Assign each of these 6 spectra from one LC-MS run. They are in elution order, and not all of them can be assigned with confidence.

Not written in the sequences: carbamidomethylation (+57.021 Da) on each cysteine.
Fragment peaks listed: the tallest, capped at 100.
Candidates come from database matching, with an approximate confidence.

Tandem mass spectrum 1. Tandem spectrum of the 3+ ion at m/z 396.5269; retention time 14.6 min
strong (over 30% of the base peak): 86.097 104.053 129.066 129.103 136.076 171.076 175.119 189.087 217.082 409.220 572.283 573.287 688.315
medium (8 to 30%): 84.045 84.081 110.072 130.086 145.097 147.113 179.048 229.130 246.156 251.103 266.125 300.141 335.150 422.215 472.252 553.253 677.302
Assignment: no confident match

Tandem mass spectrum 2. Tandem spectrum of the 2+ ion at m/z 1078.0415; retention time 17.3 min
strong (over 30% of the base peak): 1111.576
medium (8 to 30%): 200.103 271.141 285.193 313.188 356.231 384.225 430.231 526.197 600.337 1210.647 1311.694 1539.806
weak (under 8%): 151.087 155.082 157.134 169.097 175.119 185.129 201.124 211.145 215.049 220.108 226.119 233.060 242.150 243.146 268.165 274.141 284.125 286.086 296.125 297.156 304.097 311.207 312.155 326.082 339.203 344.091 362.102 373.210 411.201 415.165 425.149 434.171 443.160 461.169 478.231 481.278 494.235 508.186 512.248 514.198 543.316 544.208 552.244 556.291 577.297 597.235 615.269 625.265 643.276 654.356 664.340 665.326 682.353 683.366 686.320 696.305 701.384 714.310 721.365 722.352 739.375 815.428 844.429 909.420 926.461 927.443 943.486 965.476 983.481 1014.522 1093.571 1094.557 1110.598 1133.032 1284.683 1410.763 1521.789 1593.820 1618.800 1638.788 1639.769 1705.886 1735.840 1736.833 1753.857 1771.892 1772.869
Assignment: none found

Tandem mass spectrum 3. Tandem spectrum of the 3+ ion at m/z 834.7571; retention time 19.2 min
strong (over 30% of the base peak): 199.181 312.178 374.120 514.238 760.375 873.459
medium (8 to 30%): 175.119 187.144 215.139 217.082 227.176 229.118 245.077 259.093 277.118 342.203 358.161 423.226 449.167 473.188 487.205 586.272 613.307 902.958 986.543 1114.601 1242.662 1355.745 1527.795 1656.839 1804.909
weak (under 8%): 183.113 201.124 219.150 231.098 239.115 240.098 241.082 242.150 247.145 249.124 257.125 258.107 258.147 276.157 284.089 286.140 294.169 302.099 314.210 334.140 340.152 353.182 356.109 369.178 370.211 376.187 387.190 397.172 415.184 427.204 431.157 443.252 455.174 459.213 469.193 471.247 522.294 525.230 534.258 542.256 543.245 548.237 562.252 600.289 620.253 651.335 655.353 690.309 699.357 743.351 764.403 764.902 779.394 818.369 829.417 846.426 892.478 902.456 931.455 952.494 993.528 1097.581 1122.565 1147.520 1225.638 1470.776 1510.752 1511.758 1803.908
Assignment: ILDEEVFEGDIQQLLFVSDHR (prob. 99%)
Organism: Homo sapiens
Peak identities: {"y1": 175.12, "a2": 199.18, "internal-LD-CO": 201.12, "internal-DE-CO": 217.08, "internal-VF-CO": 219.15, "b2": 227.18, "internal-LD": 229.12, "internal-EE-CO": 231.10, "internal-EE-H2O": 241.08, "internal-IQ": 242.15, "internal-DE": 245.08, "internal-VF": 247.15, "internal-FE-CO": 249.12, "internal-QQ": 257.13, "internal-EE": 259.09, "internal-FE": 277.12, "internal-EGD-H2O": 284.09, "internal-GDI": 286.14, "y2-H2O": 294.17, "internal-EGD": 302.10, "y2": 312.18, "a3": 314.21, "internal-FEG": 334.14, "internal-LDE-H2O": 340.15, "b3": 342.20, "internal-DEE-H2O": 356.11, "internal-LDE": 358.16, "internal-IQQ": 370.21, "internal-DEE": 374.12, "internal-EVF": 376.19, "internal-EGDI": 415.18, "y3": 427.20, "a4": 443.25, "internal-FEGD": 449.17, "b4": 471.25, "internal-DEEV": 473.19, "internal-LDEE": 487.21, "y4": 514.24, "b5": 600.29, "y5": 613.31, "b6": 699.36, "y6-NH3": 743.35, "y6": 760.38, "y13++": 764.40, "y13++ M+1": 764.90, "b7": 846.43, "y7": 873.46, "y15++": 902.46, "y15++ M+1": 902.96, "y8": 986.54, "y9-NH3": 1097.58, "y9": 1114.60, "b10": 1147.52, "y10-NH3": 1225.64, "y10": 1242.66, "y11": 1355.75, "y12": 1470.78, "y13": 1527.80, "y14": 1656.84, "y15": 1803.91, "y15 M+1": 1804.91}

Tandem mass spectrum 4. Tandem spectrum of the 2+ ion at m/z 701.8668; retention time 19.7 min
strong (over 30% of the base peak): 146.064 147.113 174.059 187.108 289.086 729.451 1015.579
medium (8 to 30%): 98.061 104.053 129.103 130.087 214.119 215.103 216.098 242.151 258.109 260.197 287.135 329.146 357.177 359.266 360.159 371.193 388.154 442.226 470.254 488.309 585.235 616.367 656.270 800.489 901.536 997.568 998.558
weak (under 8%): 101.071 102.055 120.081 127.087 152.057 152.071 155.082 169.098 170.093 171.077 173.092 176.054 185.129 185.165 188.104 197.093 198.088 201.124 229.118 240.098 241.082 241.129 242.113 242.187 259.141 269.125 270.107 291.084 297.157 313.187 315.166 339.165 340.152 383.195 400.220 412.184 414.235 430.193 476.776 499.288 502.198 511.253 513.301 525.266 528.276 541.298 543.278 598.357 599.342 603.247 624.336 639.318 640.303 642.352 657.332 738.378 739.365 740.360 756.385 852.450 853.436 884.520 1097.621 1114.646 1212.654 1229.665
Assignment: [Acetyl]-MADDKDSLPKLK (prob. 70%); or [Acetyl]-MDADKDSLPKLK (prob. 15%)
The peaks leave doubt about the order of one residue pair.
Peak identities (best match): {"immonium M": 104.05, "y1-H2O": 129.10, "y1-NH3": 130.09, "a1": 146.06, "y1": 147.11, "b1": 174.06, "y2-H2O": 242.19, "y2": 260.20, "internal-ADDK": 430.19, "y9-H2O++": 513.30, "b5-H2O": 585.24, "b5": 603.25, "y7": 800.49, "y11-NH3": 1212.65, "y11": 1229.67}

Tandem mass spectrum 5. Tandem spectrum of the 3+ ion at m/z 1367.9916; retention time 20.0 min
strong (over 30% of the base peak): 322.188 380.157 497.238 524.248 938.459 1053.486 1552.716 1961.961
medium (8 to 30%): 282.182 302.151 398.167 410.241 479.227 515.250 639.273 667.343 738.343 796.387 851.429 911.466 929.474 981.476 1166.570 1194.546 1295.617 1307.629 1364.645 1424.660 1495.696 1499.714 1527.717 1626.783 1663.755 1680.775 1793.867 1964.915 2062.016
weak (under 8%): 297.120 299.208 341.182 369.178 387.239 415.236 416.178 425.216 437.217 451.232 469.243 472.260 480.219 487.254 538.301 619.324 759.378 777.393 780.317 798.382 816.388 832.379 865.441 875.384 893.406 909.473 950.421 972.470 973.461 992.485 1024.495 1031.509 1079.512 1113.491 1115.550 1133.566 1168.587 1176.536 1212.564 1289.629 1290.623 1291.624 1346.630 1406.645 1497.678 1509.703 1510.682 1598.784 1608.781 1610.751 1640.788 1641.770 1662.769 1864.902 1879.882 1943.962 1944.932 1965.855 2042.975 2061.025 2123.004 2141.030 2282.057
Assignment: EQGTVPGFIGFGTSQSDLGYVPAIQGAEEIDSLVDSDFR (prob. 99%)
Organism: Homo sapiens
Peak identities: {"internal-PAI": 282.18, "b3-H2O": 297.12, "internal-PGF": 302.15, "y2": 322.19, "b4-H2O": 398.17, "internal-PAIQ": 410.24, "internal-PGFI": 415.24, "b4": 416.18, "y3": 437.22, "internal-PGFIG": 472.26, "a5": 487.25, "b5-H2O": 497.24, "b5": 515.25, "y4": 524.25, "internal-PAIQGA": 538.30, "internal-PGFIGF": 619.32, "y5": 639.27, "y6": 738.34, "b8-H2O": 798.38, "b8": 816.39, "y15-NH3++": 832.38, "y7": 851.43, "b9-H2O": 911.47, "b9": 929.47, "y8": 938.46, "y18-H2O++": 972.47, "y18++": 981.48, "y9": 1053.49, "b11-H2O": 1115.55, "b11": 1133.57, "y10": 1166.57, "y24-H2O++": 1289.63, "b13": 1291.62, "y11": 1295.62, "y12-H2O": 1406.65, "y12": 1424.66, "y13": 1495.70, "y14": 1552.72, "y15-H2O": 1662.77, "y15-NH3": 1663.76, "y15": 1680.78, "y16": 1793.87, "y17": 1864.90, "y18-NH3": 1944.93, "y18": 1961.96, "y19": 2061.03, "y19 M+1": 2062.02, "b21-H2O": 2123.00, "b21": 2141.03}

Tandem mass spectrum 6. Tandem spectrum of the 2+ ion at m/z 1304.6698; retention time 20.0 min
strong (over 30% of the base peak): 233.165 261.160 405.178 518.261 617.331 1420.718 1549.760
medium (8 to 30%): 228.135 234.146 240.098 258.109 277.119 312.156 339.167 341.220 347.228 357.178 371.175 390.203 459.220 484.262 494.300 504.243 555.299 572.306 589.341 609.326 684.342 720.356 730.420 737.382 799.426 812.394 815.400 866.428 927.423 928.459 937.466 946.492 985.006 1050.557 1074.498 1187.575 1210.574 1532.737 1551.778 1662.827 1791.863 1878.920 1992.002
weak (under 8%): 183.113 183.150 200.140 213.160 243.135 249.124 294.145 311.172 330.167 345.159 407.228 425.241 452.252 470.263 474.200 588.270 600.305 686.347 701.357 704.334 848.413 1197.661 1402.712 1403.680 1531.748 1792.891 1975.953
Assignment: IFEQVLSELEPLCLAEQDFISK (prob. 99%)
Organism: Homo sapiens
Peak identities: {"internal-QV-CO": 200.14, "internal-VL": 213.16, "internal-QV": 228.14, "a2": 233.17, "y2": 234.15, "internal-EQ-H2O": 240.10, "internal-EL": 243.14, "internal-FE-CO": 249.12, "internal-EQ": 258.11, "b2": 261.16, "internal-FE": 277.12, "internal-LSE-H2O": 312.16, "internal-LSE": 330.17, "internal-EQV-H2O": 339.17, "internal-QVL": 341.22, "internal-CLA": 345.16, "y3": 347.23, "internal-EQV": 357.18, "internal-PLC": 371.18, "b3": 390.20, "internal-FEQ": 405.18, "internal-EQVL": 470.26, "internal-CLAE": 474.20, "internal-PLCL": 484.26, "y4": 494.30, "internal-FEQV": 504.24, "b4": 518.26, "internal-PLCLA": 555.30, "b5-NH3": 600.31, "y5": 609.33, "b5": 617.33, "internal-PLCLAE": 684.34, "y6-NH3": 720.36, "b6": 730.42, "y6": 737.38, "y7-H2O": 848.41, "y7": 866.43, "y8": 937.47, "b8": 946.49, "y9": 1050.56, "y10": 1210.57, "y12-H2O": 1402.71, "y12-NH3": 1403.68, "y12": 1420.72, "y13-H2O": 1531.75, "y13-NH3": 1532.74, "y13": 1549.76, "y16": 1878.92, "y17": 1992.00}

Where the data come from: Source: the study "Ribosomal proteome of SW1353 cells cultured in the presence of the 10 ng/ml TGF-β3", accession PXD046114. Sample source (organism): Homo sapiens. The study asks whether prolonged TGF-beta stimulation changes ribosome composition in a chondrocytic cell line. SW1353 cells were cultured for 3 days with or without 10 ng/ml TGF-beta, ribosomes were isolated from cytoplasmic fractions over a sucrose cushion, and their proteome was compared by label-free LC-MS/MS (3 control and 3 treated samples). Conditions of this sample: strain: SW1353; material: isolated ribosomes (cytoplasmic fraction); treatment: TGF-beta3; dose: 10 ng/ml; time: 3 days; medium: DMEM high glucose with 10% fetal calf serum; extract: sucrose cushion ribosome pellet. The proteins underwent trypsin digestion. MS instrument: Q Exactive HF.